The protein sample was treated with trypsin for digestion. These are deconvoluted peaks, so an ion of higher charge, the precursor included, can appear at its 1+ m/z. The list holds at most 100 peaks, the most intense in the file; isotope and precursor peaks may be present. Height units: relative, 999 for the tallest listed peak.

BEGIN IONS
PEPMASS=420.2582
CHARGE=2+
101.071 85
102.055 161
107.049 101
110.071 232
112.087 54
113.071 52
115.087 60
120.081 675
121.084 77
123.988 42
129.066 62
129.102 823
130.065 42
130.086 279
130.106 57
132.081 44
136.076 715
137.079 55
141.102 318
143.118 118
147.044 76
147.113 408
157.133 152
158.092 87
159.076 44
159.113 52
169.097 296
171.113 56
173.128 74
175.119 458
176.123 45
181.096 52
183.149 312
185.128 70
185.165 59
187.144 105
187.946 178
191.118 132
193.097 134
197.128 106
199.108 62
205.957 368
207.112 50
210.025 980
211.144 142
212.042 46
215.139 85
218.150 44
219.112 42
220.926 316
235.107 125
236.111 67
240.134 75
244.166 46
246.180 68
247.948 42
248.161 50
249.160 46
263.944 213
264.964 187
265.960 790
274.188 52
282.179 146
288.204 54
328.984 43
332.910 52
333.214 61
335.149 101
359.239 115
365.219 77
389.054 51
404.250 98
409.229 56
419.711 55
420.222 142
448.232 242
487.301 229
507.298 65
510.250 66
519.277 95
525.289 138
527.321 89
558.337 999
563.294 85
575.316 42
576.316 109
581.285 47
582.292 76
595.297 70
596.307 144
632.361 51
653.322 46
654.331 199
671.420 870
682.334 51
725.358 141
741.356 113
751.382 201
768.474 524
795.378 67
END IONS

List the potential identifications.
APLAQALR
Conf.: 0.99
Other candidates: -

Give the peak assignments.
y1	175.119
y2	288.204
y3	359.239
y4	487.301
y5	558.337
y6	671.420
y7	768.474
b2	169.097
b3	282.179
y1-NH3	158.092
a2	141.102
Q immonium	101.071
R-NH3 immonium	112.087
y1 iso1	176.123